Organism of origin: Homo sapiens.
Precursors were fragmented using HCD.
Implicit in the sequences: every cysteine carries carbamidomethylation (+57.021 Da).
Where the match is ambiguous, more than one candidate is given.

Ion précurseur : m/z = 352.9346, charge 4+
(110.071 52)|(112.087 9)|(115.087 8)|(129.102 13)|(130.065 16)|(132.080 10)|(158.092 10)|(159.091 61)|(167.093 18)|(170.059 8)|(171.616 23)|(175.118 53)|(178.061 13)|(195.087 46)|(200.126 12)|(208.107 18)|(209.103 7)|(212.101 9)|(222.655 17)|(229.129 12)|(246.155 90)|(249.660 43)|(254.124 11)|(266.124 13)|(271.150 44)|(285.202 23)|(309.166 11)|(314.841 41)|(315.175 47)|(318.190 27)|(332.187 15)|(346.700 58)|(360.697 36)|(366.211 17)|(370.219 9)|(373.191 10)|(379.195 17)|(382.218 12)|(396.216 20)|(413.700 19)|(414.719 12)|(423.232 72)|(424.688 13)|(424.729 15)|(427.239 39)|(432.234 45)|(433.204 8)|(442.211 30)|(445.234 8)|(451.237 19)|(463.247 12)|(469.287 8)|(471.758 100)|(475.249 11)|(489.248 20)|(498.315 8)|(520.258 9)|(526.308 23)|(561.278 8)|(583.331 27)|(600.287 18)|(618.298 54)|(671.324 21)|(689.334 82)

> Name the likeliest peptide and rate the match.
[+43.0058]-ARVGVGHAGEWAR
Chance of being right: 99%
Lower-ranked matches: -

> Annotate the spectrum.
y2 246.155
y6 689.334
imm. W 159.091
y5 618.298
y1 175.118
imm. H 110.071
int. GH 195.087
y3 432.234
b2 271.150
b4 427.239
b7++ 360.697
y8++ 442.211
b6 583.331
b5 526.308
y6-H2O 671.324
b10++ 489.248
b8++ 396.216
y7++ 413.700
y5-H2O 600.287
int. GH-CO 167.093
y3-NH3++ 208.107
b9++ 424.729
int. GHA 266.124
y2-NH3 229.129
b2-NH3 254.124
y1-NH3 158.092
b3 370.219
y10++ 520.258
imm. R-NH3 112.087
y4 561.278
a5 498.315
y8-H2O++ 433.204
int. HA 209.103